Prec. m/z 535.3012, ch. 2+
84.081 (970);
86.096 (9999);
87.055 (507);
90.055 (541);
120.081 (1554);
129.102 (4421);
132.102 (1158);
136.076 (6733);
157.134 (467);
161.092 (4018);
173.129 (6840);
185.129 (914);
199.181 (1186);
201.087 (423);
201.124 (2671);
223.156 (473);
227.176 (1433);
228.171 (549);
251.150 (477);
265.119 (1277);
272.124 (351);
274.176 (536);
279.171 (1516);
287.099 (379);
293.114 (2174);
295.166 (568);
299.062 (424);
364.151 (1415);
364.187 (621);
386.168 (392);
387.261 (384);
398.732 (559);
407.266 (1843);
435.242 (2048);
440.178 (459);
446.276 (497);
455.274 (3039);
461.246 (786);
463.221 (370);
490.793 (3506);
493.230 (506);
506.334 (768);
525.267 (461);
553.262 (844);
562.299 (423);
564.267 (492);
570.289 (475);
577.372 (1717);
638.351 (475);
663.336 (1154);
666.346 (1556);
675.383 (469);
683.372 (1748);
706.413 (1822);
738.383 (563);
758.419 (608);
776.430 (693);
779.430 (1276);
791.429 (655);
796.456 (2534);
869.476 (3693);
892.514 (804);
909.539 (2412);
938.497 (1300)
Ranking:
1. SLYEAVKFL: 0.99
Mods: none; Calculated mass: 1068.5855 Da; Error: +2.1 ppm; Explained intensity: 57%; Backbone bonds with an ion: 7 of 8; Protein match: Ubiquitin thioesterase otulin (OTULIN, Q96BN8); Neutral mass: 1068.588 Da
Ion assignments: Imm-K-NH3 84.08; Imm-L/I 86.10; Imm-F 120.08; y1 132.10; Imm-Y 136.08; a2 173.13; int(EA) 201.09; b2 201.12; int(VK) 228.17; int(YE-CO) 265.12; y2 279.17; int(YE) 293.11; int(YEA) 364.15; b3 364.19; y3 407.27; y7++ 435.24; int(AVKF) 446.28; int(YEAV) 463.22; b4 493.23; y4 506.33; b5 564.27; y5 577.37; b6 663.34; y6 706.41; b7 791.43; y7 869.48; b8 938.50

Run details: Taxon: Homo sapiens. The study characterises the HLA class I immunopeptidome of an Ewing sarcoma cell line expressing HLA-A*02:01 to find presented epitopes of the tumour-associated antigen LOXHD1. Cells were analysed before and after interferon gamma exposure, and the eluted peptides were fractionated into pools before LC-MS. Digestion: none; peptides measured without protease treatment. Instrument: Orbitrap Fusion, HCD.